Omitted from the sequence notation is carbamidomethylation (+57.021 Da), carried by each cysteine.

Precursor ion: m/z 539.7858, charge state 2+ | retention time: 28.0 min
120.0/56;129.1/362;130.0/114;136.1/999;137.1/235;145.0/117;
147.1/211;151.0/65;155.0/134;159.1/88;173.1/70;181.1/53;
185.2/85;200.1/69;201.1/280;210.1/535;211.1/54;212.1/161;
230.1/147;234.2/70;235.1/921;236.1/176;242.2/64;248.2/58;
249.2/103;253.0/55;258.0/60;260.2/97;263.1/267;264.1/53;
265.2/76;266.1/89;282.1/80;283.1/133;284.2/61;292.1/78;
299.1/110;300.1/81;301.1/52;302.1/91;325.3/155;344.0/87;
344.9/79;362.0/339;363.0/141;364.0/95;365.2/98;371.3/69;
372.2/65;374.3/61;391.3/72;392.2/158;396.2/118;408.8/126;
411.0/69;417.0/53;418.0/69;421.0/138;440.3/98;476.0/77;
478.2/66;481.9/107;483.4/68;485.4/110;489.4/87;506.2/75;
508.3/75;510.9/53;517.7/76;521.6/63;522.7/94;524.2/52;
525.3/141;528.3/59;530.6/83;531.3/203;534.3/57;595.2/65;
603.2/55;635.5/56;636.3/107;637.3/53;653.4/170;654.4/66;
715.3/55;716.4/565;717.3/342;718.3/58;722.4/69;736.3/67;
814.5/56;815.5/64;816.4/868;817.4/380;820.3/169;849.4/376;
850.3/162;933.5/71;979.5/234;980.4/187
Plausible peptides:
1) VYYQEIQK[Label:13C(6)15N(2)] (99%)
Chemical formula: C44[13C]6H75N9[15N]2O15
Calculated monoisotopic mass: 1077.5586 Da
Share of listed intensity explained: 34%
Cleavages seen: 7 of 7
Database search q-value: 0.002
From protein: RNA polymerase-associated protein RTF1 (RTF1, P53064)
Position in protein: 496-503
Ions assigned:
136.1: immonium Y
155.0: y1
235.1: a2
263.1: b2
265.2: y2-H2O
266.1: y2-NH3
283.1: y2
396.2: y3
408.8: y6++
508.3: y4-NH3
525.3: y4
635.5: y5-H2O
636.3: y5-NH3
637.3: y5-NH3 13C
653.4: y5
654.4: y5 13C
816.4: y6
817.4: y6 13C
979.5: y7

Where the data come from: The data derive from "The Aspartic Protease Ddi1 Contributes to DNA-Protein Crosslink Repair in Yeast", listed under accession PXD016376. In terms of species, the sample is from Saccharomyces cerevisiae. The study asks whether the conserved aspartic protease Ddi1 helps repair DNA-protein crosslinks in budding yeast. Chromatin from yeast lacking WSS1 and DDI1, complemented with either wild-type DDI1 or the protease-dead ddi1-D220A and treated with hydroxyurea, was compared by SILAC proteomics. Protein cleavage by trypsin. The measurements used Orbitrap Fusion as the mass spectrometer and HCD for fragmentation. Fragments were measured at unit resolution, so match them within 0.5 m/z.